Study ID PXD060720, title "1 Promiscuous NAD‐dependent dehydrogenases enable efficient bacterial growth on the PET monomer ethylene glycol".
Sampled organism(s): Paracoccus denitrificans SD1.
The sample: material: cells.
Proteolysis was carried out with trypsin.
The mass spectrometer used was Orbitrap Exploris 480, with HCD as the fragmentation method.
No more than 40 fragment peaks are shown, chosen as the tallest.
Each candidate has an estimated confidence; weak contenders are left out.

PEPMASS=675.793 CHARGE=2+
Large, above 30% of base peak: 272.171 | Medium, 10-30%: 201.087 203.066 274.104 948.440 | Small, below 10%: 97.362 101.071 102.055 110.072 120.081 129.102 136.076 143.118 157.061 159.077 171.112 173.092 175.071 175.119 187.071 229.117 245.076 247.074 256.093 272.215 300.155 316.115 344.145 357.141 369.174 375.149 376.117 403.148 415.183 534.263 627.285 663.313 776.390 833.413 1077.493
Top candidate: SDAEDGLEFDPR (confidence 99%)
Calculated mass: 1349.5735 Da
Matched intensity: 86%
Cleavages seen: 9 of 11
Source protein: DNA-directed RNA polymerase subunit alpha (rpoA, A1B052)
Species: Paracoccus denitrificans
Measured neutral mass: 1349.571 Da
Residues the ladder does not order: S1-D2, F9-D10
Assigned peaks: Imm-E = 102.055, Imm-F = 120.081, int. GL-CO = 143.118, int. DA-CO = 159.077, int. GL = 171.112, int. AE-CO = 173.092, a2 = 175.071, y1 = 175.119, int. DA = 187.071, int. AE = 201.087, b2 = 203.066, int. ED = 245.076, b3-H2O = 256.093, y2 = 272.171, b3 = 274.104, int. GLE = 300.155, int. DAE = 316.115, a4 = 375.149, b4 = 403.148, int. EDGL = 415.183, y4 = 534.263, y5 = 663.313, y6 = 776.390, y7 = 833.413, y8 = 948.440, y9 = 1077.493